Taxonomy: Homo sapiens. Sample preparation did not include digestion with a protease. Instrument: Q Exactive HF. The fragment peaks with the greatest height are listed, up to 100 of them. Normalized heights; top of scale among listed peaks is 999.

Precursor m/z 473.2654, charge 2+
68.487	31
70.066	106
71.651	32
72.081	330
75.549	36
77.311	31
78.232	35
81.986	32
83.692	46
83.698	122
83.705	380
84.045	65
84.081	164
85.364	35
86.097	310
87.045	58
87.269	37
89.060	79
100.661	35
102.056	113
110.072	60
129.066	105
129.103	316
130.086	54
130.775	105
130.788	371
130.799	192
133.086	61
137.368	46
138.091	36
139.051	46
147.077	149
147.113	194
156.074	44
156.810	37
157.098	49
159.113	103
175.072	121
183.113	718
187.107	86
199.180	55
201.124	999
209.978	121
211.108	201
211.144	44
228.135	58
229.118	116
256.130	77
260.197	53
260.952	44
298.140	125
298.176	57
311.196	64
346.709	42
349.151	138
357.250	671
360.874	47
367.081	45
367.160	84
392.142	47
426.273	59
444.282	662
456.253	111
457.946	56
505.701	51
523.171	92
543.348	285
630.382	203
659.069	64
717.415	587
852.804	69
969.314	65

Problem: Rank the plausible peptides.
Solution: EVSSVSPLK
Estimated confidence: almost certain

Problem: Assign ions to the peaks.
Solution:
70.066: immonium P
72.081: immonium V
84.045: immonium E-H2O
84.081: immonium K-NH3
86.097: immonium L/I
102.056: a1
129.103: y1-H2O
130.086: y1-NH3
147.077: internal SS-CO
147.113: y1
159.113: internal VS-CO
175.072: internal SS
187.107: internal VS
201.124: a2
211.108: b2-H2O
211.144: internal PL
229.118: b2
260.197: y2
298.140: b3-H2O
298.176: internal SPL
357.250: y3
426.273: y4-H2O
444.282: y4
543.348: y5
630.382: y6
717.415: y7

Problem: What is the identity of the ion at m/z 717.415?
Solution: At m/z 717.415 the ion is y7, which denotes the last 7 residues (SSVSPLK), charge 1+.

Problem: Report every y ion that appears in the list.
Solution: y1, y2, y3, y4, y5, y6 and y7.